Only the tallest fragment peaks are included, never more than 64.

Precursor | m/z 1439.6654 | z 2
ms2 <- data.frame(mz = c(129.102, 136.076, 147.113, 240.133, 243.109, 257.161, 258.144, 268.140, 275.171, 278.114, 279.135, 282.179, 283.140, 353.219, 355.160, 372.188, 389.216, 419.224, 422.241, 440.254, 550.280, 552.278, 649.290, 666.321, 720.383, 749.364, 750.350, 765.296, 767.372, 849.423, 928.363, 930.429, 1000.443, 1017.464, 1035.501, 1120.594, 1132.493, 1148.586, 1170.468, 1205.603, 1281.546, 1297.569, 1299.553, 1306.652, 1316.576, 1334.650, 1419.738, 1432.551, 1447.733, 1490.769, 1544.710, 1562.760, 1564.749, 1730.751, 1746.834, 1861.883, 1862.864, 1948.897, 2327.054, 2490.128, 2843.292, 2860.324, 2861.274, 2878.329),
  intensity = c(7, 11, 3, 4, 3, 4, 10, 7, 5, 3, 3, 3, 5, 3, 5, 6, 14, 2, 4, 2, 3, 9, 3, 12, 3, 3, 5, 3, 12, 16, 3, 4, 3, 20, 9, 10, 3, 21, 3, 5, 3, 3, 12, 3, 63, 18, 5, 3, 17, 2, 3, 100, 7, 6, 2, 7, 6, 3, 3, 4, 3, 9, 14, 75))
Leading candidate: [Gln->pyro-Glu]-QRPGQGLEWIGEIDPSDSYTNYNQK
Conf.: 99%
Alternatives: n/a
Formula: C126H184N34O44
Calculated mass: 2877.3206 Da
Share of listed intensity explained: 85%
Order taken from the database: Q1-R2, P3-L7, P15-S16
Fragment ions: y1 147.113, y2 275.171, y3 389.216, y4 552.278, y5 666.321, y6 767.372, y7 930.429, y8 1017.464, y9 1132.493, y11 1316.576, y15 1730.751, b2 268.140, b7 720.383, b8 849.423, b9 1035.501, b10 1148.586, b11 1205.603, b12 1334.650, b13 1447.733, b14 1562.760, b16 1746.834, b17 1861.883, b18 1948.897, b21 2327.054, b22 2490.128, y1-H2O 129.102, y2-H2O 257.161, y2-NH3 258.144, y3-NH3 372.188, y5-NH3 649.290, y6-H2O 749.364, y8-NH3 1000.443, y11-NH3 1299.553, a10 1120.594, a12 1306.652, a13 1419.738, precursor 2878.329, internal-NQ 243.109, internal-NY 278.114, internal-PGQ 283.140, immonium Y 136.076

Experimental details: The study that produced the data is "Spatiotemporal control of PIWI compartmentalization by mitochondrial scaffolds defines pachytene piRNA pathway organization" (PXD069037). Organism of origin: Mus musculus. The study asks how the mitochondrial scaffold protein ASZ1 organises pachytene piRNA biogenesis. ASZ1 was immunoprecipitated from adult wild-type mouse testes, with rabbit IgG as the control, and co-purifying proteins were identified by mass spectrometry. Recorded for this sample: material: testis; genotype: wild type; time: adult; extract: immunoprecipitate. Peptides were generated by digestion with trypsin. What were the spectra measured on? Q Exactive. Charge deconvolution was applied to those fragments whose charge was readable.